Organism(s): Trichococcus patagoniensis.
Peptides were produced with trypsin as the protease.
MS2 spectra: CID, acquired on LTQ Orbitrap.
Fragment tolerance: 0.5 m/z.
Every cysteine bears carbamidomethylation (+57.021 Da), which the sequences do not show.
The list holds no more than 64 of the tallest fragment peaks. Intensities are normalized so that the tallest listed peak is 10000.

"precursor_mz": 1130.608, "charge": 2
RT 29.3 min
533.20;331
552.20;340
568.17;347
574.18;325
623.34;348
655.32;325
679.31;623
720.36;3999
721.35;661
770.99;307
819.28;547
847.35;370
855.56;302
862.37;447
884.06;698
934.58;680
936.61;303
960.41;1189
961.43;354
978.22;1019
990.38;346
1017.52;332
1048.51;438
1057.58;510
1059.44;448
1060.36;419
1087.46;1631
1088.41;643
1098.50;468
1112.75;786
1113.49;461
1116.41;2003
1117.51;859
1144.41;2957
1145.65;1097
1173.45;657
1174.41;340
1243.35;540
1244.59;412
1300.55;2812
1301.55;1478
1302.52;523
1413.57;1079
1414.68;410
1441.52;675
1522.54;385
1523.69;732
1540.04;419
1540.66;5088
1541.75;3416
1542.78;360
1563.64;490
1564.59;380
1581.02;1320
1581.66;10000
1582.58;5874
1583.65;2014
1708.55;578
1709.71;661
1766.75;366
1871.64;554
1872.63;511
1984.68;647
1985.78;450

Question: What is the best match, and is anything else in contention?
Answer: {"AAYSTGKPALGVGPGNVPAYIEK": 0.99}

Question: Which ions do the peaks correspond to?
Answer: 552.20 is y4 | 720.36 is y6 | 990.38 is y9 | 1087.46 is y10 | 1144.41 is y11 | 1243.35 is y12 | 1300.55 is y13 | 1413.57 is y14 | 1581.66 is y16 | 1709.71 is y17 | 855.56 is y17++ | 1766.75 is y18 | 884.06 is y18++ | 934.58 is y19++ | 978.22 is y20++ | 1059.44 is y21++ | 679.31 is b7 | 847.35 is b9 | 960.41 is b10 | 1116.41 is b12 | 1173.45 is b13 | 1441.52 is b16 | 1540.66 is b17 | 1563.64 is y16-H2O | 533.20 is b6-H2O | 1098.50 is b12-H2O | 1522.54 is b17-H2O | 1523.69 is b17-NH3 | 721.35 is y6 isotope | 961.43 is b10 isotope | 1117.51 is b12 isotope | 1174.41 is b13 isotope | 1301.55 is y13 isotope | 1414.68 is y14 isotope | 1541.75 is b17 isotope | 1582.58 is y16 isotope

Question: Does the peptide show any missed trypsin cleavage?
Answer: Missed sites: 0.

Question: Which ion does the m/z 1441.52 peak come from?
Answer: The identity of the m/z 1441.52 peak is b16: the first 16 residues (AAYSTGKPALGVGPGN), charge 1+.

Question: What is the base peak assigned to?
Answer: The ion y16 gives the peak at m/z 1581.66; it corresponds to the last 16 residues (PALGVGPGNVPAYIEK), charge 1+.

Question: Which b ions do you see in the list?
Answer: b7, b9, b10, b12, b13, b16 and b17.